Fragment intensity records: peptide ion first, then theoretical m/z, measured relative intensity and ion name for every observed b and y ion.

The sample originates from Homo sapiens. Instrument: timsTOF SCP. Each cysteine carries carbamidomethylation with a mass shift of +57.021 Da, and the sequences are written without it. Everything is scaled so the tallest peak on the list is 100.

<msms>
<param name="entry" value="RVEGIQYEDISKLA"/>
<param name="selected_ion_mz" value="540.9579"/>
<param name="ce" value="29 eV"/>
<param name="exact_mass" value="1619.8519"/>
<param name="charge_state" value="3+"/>
<Mz>1290.6324 1203.6005 1179.6256 1066.5415 975.4894 938.4829 846.4468 775.4196 766.4094 683.3835 646.3770 645.8199 555.3250 531.3501 442.2408 418.2660 385.2194 331.2340 278.1661 256.1768</Mz>
<rel>22 14 12 7 15 16 25 23 19 42 29 40 29 22 100 25 32 42 27 20</rel>
<ion>"b11" "b10" "y10" "y9" "b8" "y8" "b7" "y7" "b13++" "b6" "y6" "b11++" "b5" "y5" "b4" "y4" "b3" "y3" "b5++" "b2"</ion>
</msms>

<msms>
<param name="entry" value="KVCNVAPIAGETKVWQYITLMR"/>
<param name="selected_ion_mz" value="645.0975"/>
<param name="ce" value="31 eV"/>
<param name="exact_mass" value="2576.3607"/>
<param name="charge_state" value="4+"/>
<Mz>1110.5764 882.4866 769.4025 672.3497 633.3752 601.3126 520.2912 388.2013 385.2049</Mz>
<rel>60 24 100 47 9 31 27 35 84</rel>
<ion>"y8" "b8" "b7" "b6" "y5" "b5" "y4" "b3" "b7++"</ion>
</msms>

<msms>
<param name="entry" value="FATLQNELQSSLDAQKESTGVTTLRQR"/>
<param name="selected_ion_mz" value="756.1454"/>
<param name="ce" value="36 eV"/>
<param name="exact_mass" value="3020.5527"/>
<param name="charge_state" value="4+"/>
<Mz>1118.6277 1109.5929 1053.0509 1045.5312 989.0216 945.5056 930.5479 901.9896 845.4476 804.3887 787.9341 752.4155 688.3862 675.3461 673.4104 624.3387 561.3031 559.8174 465.7776 433.2445 320.1605 219.1128</Mz>
<rel>15 43 21 38 45 59 28 49 53 19 32 34 64 43 21 13 19 100 17 54 90 41</rel>
<ion>"y10" "y20++" "y19++" "b9" "y18++" "y17++" "y8" "y16++" "y15++" "b7" "y14++" "y13++" "y12++" "b6" "y5" "y11++" "b5" "y10++" "y8++" "b4" "b3" "b2"</ion>
</msms>

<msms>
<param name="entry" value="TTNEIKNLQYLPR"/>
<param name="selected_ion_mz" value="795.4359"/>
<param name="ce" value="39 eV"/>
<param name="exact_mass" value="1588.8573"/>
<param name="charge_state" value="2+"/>
<Mz>1031.5996 914.4942 903.5047 687.3672 676.3777 548.3191 446.1881 272.1717</Mz>
<rel>35 58 18 100 46 50 39 63</rel>
<ion>"y8" "b8" "y7" "b6" "y5" "y4" "b4" "y2"</ion>
</msms>

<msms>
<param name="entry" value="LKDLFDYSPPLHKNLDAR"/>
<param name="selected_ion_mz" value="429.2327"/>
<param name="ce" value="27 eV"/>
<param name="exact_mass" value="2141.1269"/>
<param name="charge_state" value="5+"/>
<Mz>1063.6007 853.4639 716.4050 617.3657 588.3100 580.8304 532.3040 474.2671 470.2973 427.2356 361.1830 357.2133 246.1561</Mz>
<rel>30 9 64 30 24 100 59 49 53 62 43 48 71</rel>
<ion>"y9" "y7" "y6" "b5" "y5" "y10++" "y9++" "y4" "b4" "y7++" "y3" "b3" "y2"</ion>
</msms>